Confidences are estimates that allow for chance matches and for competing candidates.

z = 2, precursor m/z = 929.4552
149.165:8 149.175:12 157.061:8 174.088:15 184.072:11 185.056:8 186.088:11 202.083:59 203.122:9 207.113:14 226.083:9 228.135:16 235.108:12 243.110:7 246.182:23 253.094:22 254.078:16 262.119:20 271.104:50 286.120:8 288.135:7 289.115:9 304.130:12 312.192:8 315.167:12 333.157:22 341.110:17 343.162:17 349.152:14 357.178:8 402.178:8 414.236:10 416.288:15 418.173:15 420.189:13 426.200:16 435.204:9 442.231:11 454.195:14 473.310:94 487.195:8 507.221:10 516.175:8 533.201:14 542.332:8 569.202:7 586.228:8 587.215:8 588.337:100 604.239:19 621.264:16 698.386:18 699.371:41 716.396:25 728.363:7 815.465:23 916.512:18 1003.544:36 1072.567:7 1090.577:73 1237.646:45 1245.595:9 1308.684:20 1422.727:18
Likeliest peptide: NSSFNAFSSTVQN[Deamidated]GGLVK
Est. probability: 99%
PTMs: deamidation on N13; Molecular formula: C80H124N22O29; Monoisotopic mass: 1856.8905 Da; Intensity explained: 73%; From protein: Aspartate--tRNA ligase (aspS, Q8RGJ4); Position in protein: 308-325; Organism: Fusobacterium nucleatum; Observed mass: 1856.896 Da
Explained peaks: 174.088 [a2] | 184.072 [b2-H2O] | 185.056 [b2-NH3] | 186.088 [internal NA] | 202.083 [b2] | 207.113 [internal SF-CO] | 228.135 [internal VQ] | 235.108 [internal SF] | 246.182 [y2] | 262.119 [internal FN] | 271.104 [b3-H2O] | 289.115 [b3] | 333.157 [internal FNA] | 343.162 [internal VQN[Deamidated]] | 349.152 [internal SFN] | 416.288 [y4] | 418.173 [b4-H2O] | 420.189 [internal SFNA] | 473.310 [y5] | 533.201 [b5-NH3] | 588.337 [y6] | 604.239 [b6-NH3] | 621.264 [b6] | 699.371 [y7-NH3] | 716.396 [y7] | 815.465 [y8] | 916.512 [y9] | 1003.544 [y10] | 1072.567 [y11-H2O] | 1090.577 [y11] | 1237.646 [y12] | 1308.684 [y13] | 1422.727 [y14]

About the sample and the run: The origin of the sample is Fusobacterium nucleatum subsp. nucleatum ATCC 23726. Digestion enzyme: trypsin. Spectra from Orbitrap Fusion, fragmentation method HCD.